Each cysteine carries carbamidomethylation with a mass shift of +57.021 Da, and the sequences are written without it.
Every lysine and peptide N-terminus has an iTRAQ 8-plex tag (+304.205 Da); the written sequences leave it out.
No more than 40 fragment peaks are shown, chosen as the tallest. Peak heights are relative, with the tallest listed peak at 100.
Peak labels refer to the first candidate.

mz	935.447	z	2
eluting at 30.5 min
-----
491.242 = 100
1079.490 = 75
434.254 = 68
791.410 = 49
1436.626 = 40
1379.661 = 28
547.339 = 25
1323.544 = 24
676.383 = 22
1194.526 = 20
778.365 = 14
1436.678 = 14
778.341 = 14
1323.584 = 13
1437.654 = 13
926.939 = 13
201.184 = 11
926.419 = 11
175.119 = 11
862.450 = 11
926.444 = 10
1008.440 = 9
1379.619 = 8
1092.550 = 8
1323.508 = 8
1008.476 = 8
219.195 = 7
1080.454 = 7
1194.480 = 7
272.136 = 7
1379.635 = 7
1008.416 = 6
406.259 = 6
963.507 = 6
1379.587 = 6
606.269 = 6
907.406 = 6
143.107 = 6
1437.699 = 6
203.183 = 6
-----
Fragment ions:
y1 +R: 175.119
y4 +AMN: 491.242
y5 +D: 606.269
y7 +TA: 778.341
y8 +E: 907.406
y9 +T: 1008.440
y10 +A: 1079.490
y11 +D: 1194.526
y12 +E: 1323.544
y13 +L: 1436.626
b1 +E: 434.254
b2 +L: 547.339
b3 +E: 676.383
b4 +D: 791.410
b5 +A: 862.450
b6 +T: 963.507
b7 +E: 1092.550
b10 +TAD: 1379.661
y2-NH3: 272.136
a1: 406.259
precursor-H2O(2+): 926.444
precursor-NH3(2+): 926.939
Ranking:
* ELEDATETADAMNR - confident, 99%
Mods: only the fixed ones; Elemental formula: C68[13C]7H124N21[15N]O31S; Intensity explained: 78%; Cleavages seen: 10 of 13; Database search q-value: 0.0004; From protein: Myosin-9 (MYH9, A0ABI7YXZ1); Residues: 1920-1933; Protein's organism: Felis catus; Residues whose order the peaks leave open: T8-A9, A11-N13

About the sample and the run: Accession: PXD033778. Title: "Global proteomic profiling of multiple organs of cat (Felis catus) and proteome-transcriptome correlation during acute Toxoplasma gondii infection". Sample organism: Felis catus. Conditions of this sample: time: 7 days post-infection. The proteins underwent trypsin digestion. MS used: TripleTOF 5600.